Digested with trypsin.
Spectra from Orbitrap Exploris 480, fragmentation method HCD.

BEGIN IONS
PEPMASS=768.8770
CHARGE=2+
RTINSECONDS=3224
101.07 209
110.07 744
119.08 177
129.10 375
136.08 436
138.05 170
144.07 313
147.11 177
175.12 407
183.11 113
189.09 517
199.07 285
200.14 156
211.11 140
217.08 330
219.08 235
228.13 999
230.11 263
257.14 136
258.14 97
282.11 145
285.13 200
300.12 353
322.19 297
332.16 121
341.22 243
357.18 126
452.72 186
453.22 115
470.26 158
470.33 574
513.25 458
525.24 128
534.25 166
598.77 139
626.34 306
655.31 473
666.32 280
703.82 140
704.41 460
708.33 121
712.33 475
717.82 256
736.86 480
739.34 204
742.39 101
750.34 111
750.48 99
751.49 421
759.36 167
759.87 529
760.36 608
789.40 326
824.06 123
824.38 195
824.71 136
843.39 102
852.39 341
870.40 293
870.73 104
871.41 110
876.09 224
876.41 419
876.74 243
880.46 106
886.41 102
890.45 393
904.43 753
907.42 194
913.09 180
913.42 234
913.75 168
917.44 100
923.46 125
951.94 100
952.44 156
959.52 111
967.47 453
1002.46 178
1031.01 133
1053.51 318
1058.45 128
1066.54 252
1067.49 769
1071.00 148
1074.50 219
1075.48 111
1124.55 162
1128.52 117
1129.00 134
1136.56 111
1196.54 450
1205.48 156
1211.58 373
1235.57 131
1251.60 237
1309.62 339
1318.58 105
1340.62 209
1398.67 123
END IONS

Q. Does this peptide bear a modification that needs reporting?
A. No.

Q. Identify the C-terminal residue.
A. Arginine, i.e. R.

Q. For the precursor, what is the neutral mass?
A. Mass (neutral) 1535.739 Da, computed as (m/z − 1.00728) × 2.

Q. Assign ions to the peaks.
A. 175.12 is y1 | 322.19 is y2 | 666.32 is y5 | 904.43 is y7 | 452.72 is y7 2+ | 1067.49 is y8 | 534.25 is y8 2+ | 1196.54 is y9 | 598.77 is y9 2+ | 1309.62 is y10 | 655.31 is y10 2+ | 712.33 is y11 2+ | 228.13 is b2 | 341.22 is b3 | 470.26 is b4 | 750.34 is y6-NH3 | 886.41 is y7-H2O | 525.24 is y8-H2O 2+ | 703.82 is y11-NH3 2+ | 211.11 is b2-NH3 | 200.14 is a2 | 759.87 is precursor-H2O 2+ | 760.36 is precursor-NH3 2+ | 357.18 is int(NLE) | 110.07 is imm H | 136.08 is imm Y

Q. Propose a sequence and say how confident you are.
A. INLEYHTTNEFR, probability 99%

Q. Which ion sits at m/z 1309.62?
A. The peak at m/z 1309.62 belongs to y10, i.e. the last 10 residues (LEYHTTNEFR), charge 1+.

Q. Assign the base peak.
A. You are looking at b2 at m/z 228.13, which corresponds to the first 2 residues (IN), charge 1+.